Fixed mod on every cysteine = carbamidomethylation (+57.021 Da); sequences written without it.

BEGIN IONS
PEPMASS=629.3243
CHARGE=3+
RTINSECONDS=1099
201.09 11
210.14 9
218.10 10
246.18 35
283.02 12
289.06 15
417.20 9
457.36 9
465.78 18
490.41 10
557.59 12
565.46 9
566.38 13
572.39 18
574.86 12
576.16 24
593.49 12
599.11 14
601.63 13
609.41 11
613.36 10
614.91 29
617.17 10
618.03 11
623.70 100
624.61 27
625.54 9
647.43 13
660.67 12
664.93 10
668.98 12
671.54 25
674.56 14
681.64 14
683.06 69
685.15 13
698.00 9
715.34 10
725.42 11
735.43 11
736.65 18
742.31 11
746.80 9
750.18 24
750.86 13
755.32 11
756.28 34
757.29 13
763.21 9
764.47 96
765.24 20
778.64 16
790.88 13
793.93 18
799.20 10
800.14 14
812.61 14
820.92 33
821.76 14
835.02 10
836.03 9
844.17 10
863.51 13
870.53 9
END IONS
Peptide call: CGAQKNRDTVYAYIVK - confident, 99%
Mods: only the fixed ones | Formula: C82H132N24O25S | Calculated mass: 1884.9516 Da | Precursor error: -0.3 ppm | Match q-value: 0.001 | Organism: Caenorhabditis elegans | Residues the ladder does not order: N6-D8, T9-V10
Peak annotations:
| m/z | ion |
|---|---|
| 623.70 | parent-H2O+++ |
| 764.47 | b13++ |
| 683.06 | b12++ |
| 246.18 | y2 |
| 756.28 | y6 |
| 820.92 | b14++ |
| 671.54 | y11++ |
| 465.78 | b8++ |
| 289.06 | b3 |
| 757.29 | y6 M+1 |
| 863.51 | y15++ |
| 647.43 | b11++ |
| 593.49 | y5 |
| 735.43 | y12++ |
| 218.10 | b2 |
| 835.02 | y14++ |
| 417.20 | b4 |
| 870.53 | b15++ |

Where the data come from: Sample from Caenorhabditis elegans. Experimental condition: strain: N2; genotype: wild type; material: whole worms; time: young adult; extract: amyloid enrichment (water-recovered, NaCl-precipitated insoluble fraction). The protease here was trypsin. Acquisition details: instrument Orbitrap Fusion Lumos, fragmentation HCD. Fragments were measured at unit resolution, so match them within 0.5 m/z.